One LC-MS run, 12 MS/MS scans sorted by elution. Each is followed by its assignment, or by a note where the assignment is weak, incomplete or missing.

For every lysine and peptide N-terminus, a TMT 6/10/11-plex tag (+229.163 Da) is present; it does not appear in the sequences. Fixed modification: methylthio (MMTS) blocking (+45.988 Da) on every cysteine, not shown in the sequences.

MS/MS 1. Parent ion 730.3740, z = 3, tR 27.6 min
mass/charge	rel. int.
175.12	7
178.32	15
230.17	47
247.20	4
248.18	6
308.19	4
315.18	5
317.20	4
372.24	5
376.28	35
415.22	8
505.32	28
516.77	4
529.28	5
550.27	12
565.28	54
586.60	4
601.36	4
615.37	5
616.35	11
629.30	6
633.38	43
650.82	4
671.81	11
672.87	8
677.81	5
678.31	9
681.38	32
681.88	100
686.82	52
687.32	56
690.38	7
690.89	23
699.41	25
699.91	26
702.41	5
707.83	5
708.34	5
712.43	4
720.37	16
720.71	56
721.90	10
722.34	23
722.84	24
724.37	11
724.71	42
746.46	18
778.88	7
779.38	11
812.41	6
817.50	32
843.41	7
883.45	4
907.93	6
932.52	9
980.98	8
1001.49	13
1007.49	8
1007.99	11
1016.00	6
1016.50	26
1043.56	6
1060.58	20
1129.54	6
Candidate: SS(-18.01)SRAEANDQDAIQEK, probability 0.40 or SSS(-18.01)RAEANDQDAIQEK, probability 0.40
Protein: Myotilin (Myot, Q9JIF9); Position in protein: 229-244; Species: Mus musculus; Precursor neutral mass: 2188.100 Da
Interpreted peaks, taking the likeliest candidate:
230.17: whole tag
308.19: y3-H2O^2
315.18: b4^2
317.20: b1
376.28: y1
415.22: b6^2
505.32: y2
565.28: b9^2
615.37: y3-H2O
616.35: y3-NH3
629.30: b10^2
633.38: y3
677.81: b11-H2O^2
686.82: b11^2
687.32: b11^2+i
722.34: b12^2
722.84: b12^2+i
724.37: p-H2O^3
724.71: p-NH3^3
746.46: y4
778.88: b13^2
779.38: b13^2+i
812.41: b6-NH3
817.50: y5
883.45: b7-NH3
932.52: y6
1043.56: y7-NH3
1060.58: y7
1129.54: b9

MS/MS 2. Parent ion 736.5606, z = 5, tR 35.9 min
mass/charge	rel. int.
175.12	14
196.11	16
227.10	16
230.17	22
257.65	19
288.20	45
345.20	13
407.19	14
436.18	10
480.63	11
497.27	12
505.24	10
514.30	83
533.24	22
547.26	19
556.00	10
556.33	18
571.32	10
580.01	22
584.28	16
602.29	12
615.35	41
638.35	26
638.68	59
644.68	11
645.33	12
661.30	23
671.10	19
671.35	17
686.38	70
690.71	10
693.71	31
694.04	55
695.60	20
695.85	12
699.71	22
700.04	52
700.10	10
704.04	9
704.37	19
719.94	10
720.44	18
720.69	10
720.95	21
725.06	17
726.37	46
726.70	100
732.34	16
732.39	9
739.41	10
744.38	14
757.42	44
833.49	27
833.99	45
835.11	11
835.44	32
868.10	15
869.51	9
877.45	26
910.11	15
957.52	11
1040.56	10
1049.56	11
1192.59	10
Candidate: NSDNAPEKGNKSPS(+79.97)PPPDGS(+79.97)PAATPEIR selected as M+1, probability 0.35 or NSDNAPEKGNKS(+79.97)PSPPPDGS(+79.97)PAATPEIR selected as M+1, probability 0.25 or NS(+79.97)DNAPEKGNKSPSPPPDGS(+79.97)PAATPEIR selected as M+1, probability 0.15
Precursor neutral mass: 3677.767 Da (M+1 peak)
Interpreted peaks, taking the likeliest candidate:
175.12: y1
230.17: whole tag
257.65: y4^2
288.20: y2
407.19: internal PPPD
497.27: y4-NH3
514.30: y4
615.35: y5
645.33: y13-H3PO4^2
686.38: y6
739.41: y7-H2O
757.42: y7
1192.59: y12-H3PO4

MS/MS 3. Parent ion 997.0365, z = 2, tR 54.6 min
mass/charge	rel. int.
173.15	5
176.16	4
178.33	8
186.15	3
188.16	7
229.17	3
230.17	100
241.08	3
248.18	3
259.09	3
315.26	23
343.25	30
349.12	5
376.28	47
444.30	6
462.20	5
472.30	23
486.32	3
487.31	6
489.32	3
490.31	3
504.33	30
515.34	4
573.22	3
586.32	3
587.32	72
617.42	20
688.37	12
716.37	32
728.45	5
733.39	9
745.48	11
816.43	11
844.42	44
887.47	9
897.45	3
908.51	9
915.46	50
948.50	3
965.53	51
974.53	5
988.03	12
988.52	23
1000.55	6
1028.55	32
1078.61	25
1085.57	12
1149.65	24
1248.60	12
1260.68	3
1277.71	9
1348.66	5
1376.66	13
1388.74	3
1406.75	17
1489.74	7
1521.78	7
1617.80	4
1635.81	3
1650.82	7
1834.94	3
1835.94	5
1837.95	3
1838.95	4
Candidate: IEDEQALGM(+31.99)QLQK, probability 0.90
Matched intensity: 91%; Bond coverage: 12 of 12; Precursor neutral mass: 1992.058 Da
Interpreted peaks:
230.17: whole tag
315.26: a1
343.25: b1
349.12: internal GM(+31.99)Q
376.28: y1
444.30: a2
462.20: internal LGM(+31.99)Q
472.30: b2
486.32: y2-H2O
487.31: y2-NH3
504.33: y2
587.32: b3
617.42: y3
688.37: a4
716.37: b4
728.45: y4-NH3
745.48: y4
816.43: a5
844.42: b5
887.47: a6
897.45: b6-H2O
908.51: y5
915.46: b6
948.50: y6-NH3
965.53: y6
988.03: p-H2O^2
988.52: p-NH3^2
1000.55: a7
1028.55: b7
1078.61: y7
1085.57: b8
1149.65: y8
1248.60: b9
1260.68: y9-NH3
1277.71: y9
1348.66: a10
1376.66: b10
1388.74: y10-H2O
1406.75: y10
1489.74: b11
1521.78: y11
1617.80: b12
1650.82: y12

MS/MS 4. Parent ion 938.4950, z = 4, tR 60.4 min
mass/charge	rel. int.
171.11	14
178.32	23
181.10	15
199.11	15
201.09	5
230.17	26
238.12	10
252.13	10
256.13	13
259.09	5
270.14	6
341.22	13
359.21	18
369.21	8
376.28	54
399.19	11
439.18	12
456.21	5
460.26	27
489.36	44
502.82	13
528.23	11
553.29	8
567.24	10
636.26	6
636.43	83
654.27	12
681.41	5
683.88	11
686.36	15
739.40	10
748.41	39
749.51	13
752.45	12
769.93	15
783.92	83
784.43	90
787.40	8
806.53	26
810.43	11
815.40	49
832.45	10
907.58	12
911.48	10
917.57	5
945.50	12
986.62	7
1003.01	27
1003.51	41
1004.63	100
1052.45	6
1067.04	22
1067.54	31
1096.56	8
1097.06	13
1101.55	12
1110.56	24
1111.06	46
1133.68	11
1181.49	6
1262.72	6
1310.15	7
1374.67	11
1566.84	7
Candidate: Q(+0.98)TPEEPPKEAPPEDQSPTAEEPTGIFLK, probability 0.99
Matched intensity: 89%; Bond coverage: 21 of 27; Protein: Myosin-binding protein C, fast-type (Mybpc2, Q5XKE0); Position in protein: 25-52; Species: Mus musculus; Precursor neutral mass: 3749.951 Da
Interpreted peaks:
171.11: internal GI
181.10: internal TP-H2O
199.11: internal TP
201.09: internal EA
230.17: whole tag
238.12: internal PTG-H2O
252.13: internal PTA-H2O
256.13: internal PTG
259.09: internal EE
270.14: internal PTA
359.21: b1
369.21: internal PTGI
376.28: y1
399.19: internal PTAE
439.18: internal PPED
460.26: b2
489.36: y2
502.82: y7^2
528.23: internal PTAEE
567.24: internal PPEDQ
636.43: y3
654.27: internal PPEDQS
681.41: internal EPPK
683.88: b8^2
686.36: b4
739.40: b9-H2O^2
748.41: b9^2
749.51: y4
752.45: internal PPKEA
783.92: b10^2
784.43: b10^2+i
787.40: a5
806.53: y5
815.40: b5
832.45: b11^2
907.58: y6
945.50: b13^2
986.62: y7-H2O
1003.01: b14^2
1003.51: b14^2+i
1004.63: y7
1067.04: b15^2
1067.54: b15^2+i
1101.55: b16-H2O^2
1110.56: b16^2
1111.06: b16^2+i
1133.68: y8
1262.72: y9
1566.84: b10

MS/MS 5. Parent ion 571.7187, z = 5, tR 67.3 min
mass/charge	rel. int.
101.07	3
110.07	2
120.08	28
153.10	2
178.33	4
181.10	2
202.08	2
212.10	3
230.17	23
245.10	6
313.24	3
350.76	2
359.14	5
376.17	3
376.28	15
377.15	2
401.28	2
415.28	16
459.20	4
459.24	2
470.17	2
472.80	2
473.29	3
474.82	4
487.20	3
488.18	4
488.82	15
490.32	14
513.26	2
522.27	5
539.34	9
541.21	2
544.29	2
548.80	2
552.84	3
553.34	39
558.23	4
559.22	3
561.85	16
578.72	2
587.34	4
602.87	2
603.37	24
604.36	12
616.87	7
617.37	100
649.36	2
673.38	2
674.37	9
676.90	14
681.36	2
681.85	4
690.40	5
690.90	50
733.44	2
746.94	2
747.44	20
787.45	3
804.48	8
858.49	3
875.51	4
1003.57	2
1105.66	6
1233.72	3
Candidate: no reliable match
Precursor neutral mass: 2853.557 Da

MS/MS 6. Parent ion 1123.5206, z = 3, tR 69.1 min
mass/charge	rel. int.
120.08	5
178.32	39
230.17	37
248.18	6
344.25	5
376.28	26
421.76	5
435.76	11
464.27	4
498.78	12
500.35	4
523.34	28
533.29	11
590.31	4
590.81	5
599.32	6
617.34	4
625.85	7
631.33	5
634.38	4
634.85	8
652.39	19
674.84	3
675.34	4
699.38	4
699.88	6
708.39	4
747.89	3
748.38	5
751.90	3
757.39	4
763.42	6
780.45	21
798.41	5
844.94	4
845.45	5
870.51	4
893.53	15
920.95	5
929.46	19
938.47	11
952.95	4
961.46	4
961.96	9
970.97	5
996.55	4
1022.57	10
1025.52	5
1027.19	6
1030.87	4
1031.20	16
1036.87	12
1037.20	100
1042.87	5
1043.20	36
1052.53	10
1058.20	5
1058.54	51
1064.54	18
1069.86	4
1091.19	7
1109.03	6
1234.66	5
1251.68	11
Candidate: RRAGAEGS(+79.97)SNVFS(+79.97)M(+15.99)FDQTQIQEFK selected as M+1, probability 0.45 or RRAGAEGS(+79.97)SNVFSM(+15.99)FDQT(+79.97)Q(+0.98)IQEFK, probability 0.40 or RRAGAEGS(+79.97)SNVFSM(+15.99)FDQT(+79.97)QIQEFK selected as M+1, probability 0.05
Protein: Myosin regulatory light chain 11 (Myl11, P97457); Position in protein: 8-31; Species: Mus musculus; Precursor neutral mass: 3367.540 Da (M+1 peak)
Interpreted peaks, taking the likeliest candidate:
120.08: imm F
230.17: whole tag
376.28: y1
435.76: b6^2
464.27: b7^2
498.78: b8-H3PO4^2
523.34: y2
599.32: b10-H3PO4^2
617.34: y8-NH3^2
625.85: y8^2
634.38: y3-H2O
652.39: y3
747.89: y10-H2O^2
748.38: y10-NH3^2
763.42: y4-NH3
780.45: y4
870.51: b6
893.53: y5
938.47: y13-H3PO4^2
996.55: b8-H3PO4

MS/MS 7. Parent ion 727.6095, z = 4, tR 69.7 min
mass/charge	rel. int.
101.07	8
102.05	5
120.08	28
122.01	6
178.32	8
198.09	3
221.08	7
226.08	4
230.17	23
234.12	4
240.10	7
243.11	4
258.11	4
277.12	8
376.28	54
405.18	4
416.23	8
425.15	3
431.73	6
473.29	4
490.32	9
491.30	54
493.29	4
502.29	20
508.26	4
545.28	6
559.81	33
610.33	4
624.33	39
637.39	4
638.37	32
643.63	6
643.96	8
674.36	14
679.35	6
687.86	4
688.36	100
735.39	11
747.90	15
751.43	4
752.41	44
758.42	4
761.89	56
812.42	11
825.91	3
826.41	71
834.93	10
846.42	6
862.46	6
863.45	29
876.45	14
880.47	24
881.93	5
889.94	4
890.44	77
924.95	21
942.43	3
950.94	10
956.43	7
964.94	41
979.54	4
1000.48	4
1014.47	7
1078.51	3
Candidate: ADETKDEQFEQCVQNFN(+0.98)K, probability 0.95
Matched intensity: 80%; Bond coverage: 15 of 17; Protein: Myc box-dependent-interacting protein 1 (Bin1, O08539); Position in protein: 36-53; Species: Mus musculus; Precursor neutral mass: 2906.409 Da
Interpreted peaks:
101.07: imm Q
102.05: imm E
120.08: imm F
230.17: whole tag
240.10: internal EQ-H2O
243.11: internal QN
258.11: internal EQ
277.12: internal FE
376.28: y1
405.18: internal EQF
416.23: b2
473.29: y2-H2O
491.30: y2
493.29: b5-H2O^2
502.29: b5^2
545.28: b3
559.81: b6^2
624.33: b7^2
638.37: y3
679.35: b8-H2O^2
688.36: b8^2
735.39: y4-NH3
752.41: y4
761.89: b9^2
826.41: b10^2
863.45: y5-NH3
880.47: y5
881.93: b11-NH3^2
890.44: b11^2
956.43: b12-NH3^2
964.94: b12^2
979.54: y6
1014.47: b13^2
1078.51: b14^2

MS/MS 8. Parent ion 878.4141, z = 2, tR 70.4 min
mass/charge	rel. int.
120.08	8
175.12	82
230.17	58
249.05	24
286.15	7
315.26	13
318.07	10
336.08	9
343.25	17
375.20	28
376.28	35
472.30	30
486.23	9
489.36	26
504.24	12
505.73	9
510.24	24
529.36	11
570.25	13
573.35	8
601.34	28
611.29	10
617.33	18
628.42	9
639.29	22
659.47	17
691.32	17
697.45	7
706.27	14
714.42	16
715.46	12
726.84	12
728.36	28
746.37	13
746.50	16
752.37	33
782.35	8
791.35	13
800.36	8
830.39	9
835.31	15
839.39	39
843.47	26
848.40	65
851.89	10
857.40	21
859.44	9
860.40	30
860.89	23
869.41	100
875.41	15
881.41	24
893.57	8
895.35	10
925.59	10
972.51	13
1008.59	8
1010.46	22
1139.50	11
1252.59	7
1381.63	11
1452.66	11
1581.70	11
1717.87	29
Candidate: IEELEEEIEAER and a calcium ion in place of two protons (+37.947 Da), position not fixed by the fragments, probability 0.45 or IEELEEELEAER with a calcium ion in place of two protons (+37.947 Da); the site is not settled, probability 0.45
Precursor neutral mass: 1754.814 Da
Interpreted peaks, taking the likeliest candidate:
175.12: y1
230.17: whole tag
286.15: y2-H2O
315.26: a1
343.25: b1
375.20: y3
472.30: b2
486.23: y4-H2O
504.24: y4
611.29: a3
617.33: y5
639.29: b3
728.36: y6-H2O
746.37: y6
752.37: b4
857.40: y7-H2O
869.41: p-H2O^2
875.41: y7
881.41: b5
1010.46: b6
1139.50: b7
1252.59: b8
1381.63: b9
1452.66: b10
1581.70: b11

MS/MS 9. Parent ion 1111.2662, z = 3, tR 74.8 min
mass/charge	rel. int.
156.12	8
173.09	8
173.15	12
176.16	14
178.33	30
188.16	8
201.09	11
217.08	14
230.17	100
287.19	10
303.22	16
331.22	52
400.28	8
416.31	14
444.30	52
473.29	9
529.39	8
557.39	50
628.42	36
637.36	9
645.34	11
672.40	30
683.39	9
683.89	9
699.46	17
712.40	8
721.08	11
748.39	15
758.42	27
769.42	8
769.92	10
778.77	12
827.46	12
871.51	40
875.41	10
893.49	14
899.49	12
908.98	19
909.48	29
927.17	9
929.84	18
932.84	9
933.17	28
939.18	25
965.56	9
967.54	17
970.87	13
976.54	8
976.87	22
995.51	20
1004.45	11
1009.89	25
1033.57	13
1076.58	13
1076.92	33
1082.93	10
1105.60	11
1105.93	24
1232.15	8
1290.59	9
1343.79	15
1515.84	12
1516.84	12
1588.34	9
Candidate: TLLAAGDKDGDGKIGVEEFSTLVAES and a sodium ion in place of a proton (+21.982 Da), position not fixed by the fragments, probability 0.40
Precursor neutral mass: 3330.777 Da
Interpreted peaks:
230.17: whole tag
303.22: a1
331.22: b1
416.31: a2
444.30: b2
529.39: a3
557.39: b3
628.42: b4
645.34: internal GDKD
672.40: b9^2
699.46: b5
758.42: b11^2
871.51: b7
875.41: y8
908.98: y15^2
909.48: y15^2+i
965.56: b13^2
1004.45: y9
1105.60: p-NH3^3
1105.93: p-NH3^3+i
1343.79: b9
1515.84: b11
1516.84: b11+i

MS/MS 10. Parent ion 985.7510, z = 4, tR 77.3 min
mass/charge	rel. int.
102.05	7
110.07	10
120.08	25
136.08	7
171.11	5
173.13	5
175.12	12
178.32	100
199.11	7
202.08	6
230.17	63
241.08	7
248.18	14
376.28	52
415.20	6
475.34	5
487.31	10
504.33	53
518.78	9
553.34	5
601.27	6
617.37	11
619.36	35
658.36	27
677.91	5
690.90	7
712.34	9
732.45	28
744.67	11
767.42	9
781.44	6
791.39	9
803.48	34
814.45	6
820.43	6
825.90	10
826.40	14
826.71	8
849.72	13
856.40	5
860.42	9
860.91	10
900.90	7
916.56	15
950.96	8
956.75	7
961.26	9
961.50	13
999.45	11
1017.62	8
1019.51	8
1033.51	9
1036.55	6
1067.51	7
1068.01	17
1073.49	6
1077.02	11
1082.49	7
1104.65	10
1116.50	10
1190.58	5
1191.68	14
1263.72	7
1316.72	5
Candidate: SNPSHQRPLS(+79.97)PASCPTFSLNSLASSTLALDQK selected as M+1, probability 0.85
Matched intensity: 56%; Bond coverage: 11 of 31; Protein: Muscular LMNA-interacting protein (Mlip, Q5FW52); Position in protein: 402-433; Species: Mus musculus; Precursor neutral mass: 3938.975 Da (M+1 peak)
Interpreted peaks:
110.07: imm H
120.08: imm F
171.11: internal PT-CO
199.11: internal PT
202.08: internal NS
230.17: whole tag
376.28: y1
487.31: y2-NH3
504.33: y2
518.78: b7^2
619.36: y3
658.36: b10-H3PO4^2
732.45: y4
791.39: b12^2
803.48: y5
825.90: b13-H2O^2
826.40: b13-NH3^2
860.42: b14-H3PO4^2
860.91: b14-H3PO4^2+i
916.56: y6
999.45: b16-H2O^2
1017.62: y7
1036.55: b7
1073.49: b17-NH3^2
1104.65: y8
1116.50: b18-H2O^2
1191.68: y9

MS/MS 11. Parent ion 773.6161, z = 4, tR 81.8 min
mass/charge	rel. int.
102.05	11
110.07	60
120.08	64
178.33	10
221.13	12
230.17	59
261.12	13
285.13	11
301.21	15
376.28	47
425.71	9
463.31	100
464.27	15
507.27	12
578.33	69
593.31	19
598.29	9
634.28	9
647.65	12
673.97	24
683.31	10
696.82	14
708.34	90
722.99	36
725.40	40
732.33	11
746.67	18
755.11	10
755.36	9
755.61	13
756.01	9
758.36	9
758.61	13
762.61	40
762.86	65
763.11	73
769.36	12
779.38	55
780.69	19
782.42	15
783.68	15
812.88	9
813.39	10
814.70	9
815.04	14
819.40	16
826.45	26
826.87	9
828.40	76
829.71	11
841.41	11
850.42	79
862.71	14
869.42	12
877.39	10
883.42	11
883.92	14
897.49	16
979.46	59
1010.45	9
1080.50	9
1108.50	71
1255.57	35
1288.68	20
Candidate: unassigned
Precursor neutral mass: 3090.435 Da

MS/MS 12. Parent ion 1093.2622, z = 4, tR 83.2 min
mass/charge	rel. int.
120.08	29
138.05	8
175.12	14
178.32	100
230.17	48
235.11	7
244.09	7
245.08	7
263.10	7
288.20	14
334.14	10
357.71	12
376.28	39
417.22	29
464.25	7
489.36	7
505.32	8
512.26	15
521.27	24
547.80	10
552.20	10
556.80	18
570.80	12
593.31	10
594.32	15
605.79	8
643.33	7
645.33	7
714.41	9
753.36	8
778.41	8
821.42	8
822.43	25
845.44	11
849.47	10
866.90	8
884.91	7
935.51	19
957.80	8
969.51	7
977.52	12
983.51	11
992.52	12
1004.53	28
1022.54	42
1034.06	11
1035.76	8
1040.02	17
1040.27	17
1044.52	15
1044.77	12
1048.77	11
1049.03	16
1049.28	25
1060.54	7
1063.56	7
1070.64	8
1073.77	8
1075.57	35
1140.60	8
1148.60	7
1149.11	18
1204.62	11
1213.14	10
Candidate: RAGAEGSS(+79.97)NVFS(+79.97)MFDQTQIQEFKEAFTVIDQNR selected as M+1, probability 0.30 or RAGAEGS(+79.97)SNVFS(+79.97)MFDQTQIQEFKEAFTVIDQNR selected as M+1, probability 0.25 or RAGAEGS(+79.97)SNVFS(+79.97)MFDQ(+0.98)TQIQEFKEAFTVIDQNR, probability 0.10 or RAGAEGSS(+79.97)NVFSMFDQT(+79.97)QIQEFKEAFTVIDQNR selected as M+1, probability 0.10
Precursor neutral mass: 4369.020 Da (M+1 peak)
Interpreted peaks, taking the likeliest candidate:
120.08: imm F
175.12: y1
230.17: whole tag
357.71: b5^2
417.22: y3
464.25: b8-H3PO4^2
521.27: b9-H3PO4^2
570.80: b10-H3PO4^2
645.33: y5
714.41: b5
845.44: y7
866.90: b14-H3PO4^2
977.52: y14^2
992.52: y8
1034.06: y15^2
1063.56: y9
1140.60: b10-H3PO4
1148.60: y17^2
1149.11: y17^2+i

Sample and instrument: Sample: Mus musculus. Sample conditions: strain: C57BL/6J; material: quadriceps muscle; extract: TiO2 phosphopeptide enrichment (acetyl-lysine flow-through); sex: male; mixed groups: young, aged, aged + Corylin, pooled reference. Protein digestion was performed with trypsin. Instrument: Orbitrap Fusion Lumos.